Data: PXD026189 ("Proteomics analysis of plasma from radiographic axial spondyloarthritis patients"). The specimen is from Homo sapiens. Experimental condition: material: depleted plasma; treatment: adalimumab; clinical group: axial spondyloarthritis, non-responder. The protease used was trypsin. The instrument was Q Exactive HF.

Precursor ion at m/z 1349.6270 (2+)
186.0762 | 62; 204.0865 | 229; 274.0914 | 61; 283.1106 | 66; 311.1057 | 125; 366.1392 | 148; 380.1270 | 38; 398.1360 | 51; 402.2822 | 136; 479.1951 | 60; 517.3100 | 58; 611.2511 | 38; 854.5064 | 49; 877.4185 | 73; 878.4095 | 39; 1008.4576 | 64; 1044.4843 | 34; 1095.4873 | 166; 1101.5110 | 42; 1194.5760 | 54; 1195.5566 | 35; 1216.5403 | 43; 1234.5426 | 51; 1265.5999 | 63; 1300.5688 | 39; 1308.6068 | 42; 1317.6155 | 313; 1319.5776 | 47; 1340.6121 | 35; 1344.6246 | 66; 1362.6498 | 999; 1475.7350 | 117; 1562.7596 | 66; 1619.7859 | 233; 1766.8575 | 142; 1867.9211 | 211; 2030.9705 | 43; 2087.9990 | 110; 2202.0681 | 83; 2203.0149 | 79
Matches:
  M[Oxidation]YSVNGYTFGSLPGLSMC[Carbamidomethyl]AEDRVK	0.90
Modifications: oxidation on M1 and carbamidomethylation on C18
Share of listed intensity explained: 78%
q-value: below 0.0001
Protein match: Ceruloplasmin (CP, P00450)
Position in protein: 259-282
Protein's organism: Homo sapiens
Measured neutral mass: 2697.239 Da
Residues whose order the peaks leave open: M1-Y2, G14-L15, C18-E20, R22-K24
Interpreted peaks: 283.1106 is a2, 311.1057 is b2, 380.1270 is b3-H2O, 398.1360 is b3, 402.2822 is y3, 479.1951 is b4-H2O, 517.3100 is y4, 611.2511 is b5, 877.4185 is y7, 1008.4576 is y8, 1044.4843 is y19^2, 1095.4873 is y9, 1101.5110 is y20^2, 1194.5760 is y22^2, 1265.5999 is y11, 1317.6155 is p-CH4SO^2, 1319.5776 is b12-NH3, 1340.6121 is p-H2O^2, 1344.6246 is y12-H2O, 1362.6498 is y12, 1475.7350 is y13, 1562.7596 is y14, 1619.7859 is y15, 1766.8575 is y16, 1867.9211 is y17, 2030.9705 is y18, 2087.9990 is y19